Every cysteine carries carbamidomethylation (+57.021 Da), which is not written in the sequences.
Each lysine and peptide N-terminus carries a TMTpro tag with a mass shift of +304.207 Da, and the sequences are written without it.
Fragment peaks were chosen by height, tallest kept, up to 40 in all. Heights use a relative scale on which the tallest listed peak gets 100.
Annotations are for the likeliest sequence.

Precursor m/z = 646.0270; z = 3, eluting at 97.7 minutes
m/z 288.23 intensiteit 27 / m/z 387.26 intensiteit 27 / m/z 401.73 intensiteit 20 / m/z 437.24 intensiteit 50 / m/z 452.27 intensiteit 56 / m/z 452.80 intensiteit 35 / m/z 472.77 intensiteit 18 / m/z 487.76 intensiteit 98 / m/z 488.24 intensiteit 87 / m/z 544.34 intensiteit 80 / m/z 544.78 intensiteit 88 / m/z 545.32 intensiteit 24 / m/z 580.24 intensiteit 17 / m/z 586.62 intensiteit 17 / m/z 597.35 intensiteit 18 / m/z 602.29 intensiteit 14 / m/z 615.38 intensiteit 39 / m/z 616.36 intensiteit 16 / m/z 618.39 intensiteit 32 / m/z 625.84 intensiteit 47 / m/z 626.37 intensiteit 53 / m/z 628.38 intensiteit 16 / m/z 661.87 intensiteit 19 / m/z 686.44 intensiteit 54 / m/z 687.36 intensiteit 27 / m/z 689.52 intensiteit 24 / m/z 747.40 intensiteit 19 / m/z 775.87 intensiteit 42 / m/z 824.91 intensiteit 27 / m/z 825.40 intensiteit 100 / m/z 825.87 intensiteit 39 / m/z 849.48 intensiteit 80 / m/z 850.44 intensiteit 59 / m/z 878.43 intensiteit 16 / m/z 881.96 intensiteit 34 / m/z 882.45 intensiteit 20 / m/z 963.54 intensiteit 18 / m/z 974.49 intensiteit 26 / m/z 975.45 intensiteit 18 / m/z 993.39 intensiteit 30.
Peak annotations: y2 (288.23), y3 (387.26), y8-H2O^2+ (472.77), b7^2+ (487.76), b8^2+ (544.78), y5-H2O (597.35), y5 (615.38), y5 13C (616.36), b3 (618.39), b9^2+ (625.84), y6 (686.44), y6 13C (687.36), b4 (747.40), b12^2+ (775.87), b13^2+ (825.40), y7 (849.48), b14^2+ (881.96), b7 (974.49), b7 13C (975.45)
Peptide candidates:
1) TPDEVGALYADLVLR: 99%
Modifications: only the fixed ones; Elemental formula: C81[13C]7H143N19[15N]2O27; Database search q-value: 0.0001

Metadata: The sample derives from Streptomyces formicae. Sample details: material: whole-cell biomass; medium: SFM agar; time: 5 days growth. Peptides were generated by digestion with trypsin. Which instrument and fragmentation? Orbitrap Eclipse and CID. The fragment scans are low resolution (about ±0.5 m/z).